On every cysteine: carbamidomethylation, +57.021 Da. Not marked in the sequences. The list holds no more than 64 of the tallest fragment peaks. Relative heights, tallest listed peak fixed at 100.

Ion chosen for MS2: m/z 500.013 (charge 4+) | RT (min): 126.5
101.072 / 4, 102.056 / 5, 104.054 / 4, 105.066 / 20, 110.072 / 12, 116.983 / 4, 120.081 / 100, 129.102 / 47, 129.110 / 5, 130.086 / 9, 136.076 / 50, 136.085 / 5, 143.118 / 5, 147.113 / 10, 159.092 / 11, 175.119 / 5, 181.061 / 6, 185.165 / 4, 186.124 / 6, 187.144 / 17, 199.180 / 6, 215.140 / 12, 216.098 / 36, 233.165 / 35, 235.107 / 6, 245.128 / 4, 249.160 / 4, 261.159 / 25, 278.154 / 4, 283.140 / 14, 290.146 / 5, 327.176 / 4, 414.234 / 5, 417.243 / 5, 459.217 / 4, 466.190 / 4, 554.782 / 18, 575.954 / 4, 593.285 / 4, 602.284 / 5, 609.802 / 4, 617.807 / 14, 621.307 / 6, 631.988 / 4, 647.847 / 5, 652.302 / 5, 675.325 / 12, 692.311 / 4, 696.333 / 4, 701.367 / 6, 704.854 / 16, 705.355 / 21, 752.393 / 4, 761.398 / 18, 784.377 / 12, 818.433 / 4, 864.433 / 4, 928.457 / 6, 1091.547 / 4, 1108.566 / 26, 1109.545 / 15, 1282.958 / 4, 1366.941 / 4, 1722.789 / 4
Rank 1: SQFLIN(deam)GKPFYFHGVNK - near certain, 99%
Modified residues: deamidation on N6; Elemental formula: C96H137N23O24; Monoisotopic mass: 1996.0207 Da; Species: Homo sapiens; Observed mass: 1996.023 Da; Residues the ladder does not order: S1-Q2, F3-L4, N6-K8, P9-F10, F12-H13, G14-V15
Peak identities:
120.081	Imm-F
136.076	Imm-Y
129.102	y1-18
216.098	b2
1108.566	y9
261.159	y2
705.355	y12^2 M+1
554.782	y9^2
761.398	y13^2
704.854	y12^2
110.072	Imm-H
147.113	y1
130.086	y1-17
186.124	internal GK
701.367	y6
417.243	y4
414.234	internal IN(deam)GK
101.072	Imm-Q
1091.547	y9-17
864.433	y7
245.128	internal PF
459.217	b4-17
696.333	y12-17^2

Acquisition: Taxonomy: Homo sapiens. Experimental condition: material: FFPE prostate tissue; extract: whole cell protein extract; method: super-SILAC spike-in, SAX fractionation, Q Exactive. The digest was prepared with trypsin. Peptide fragmentation: HCD.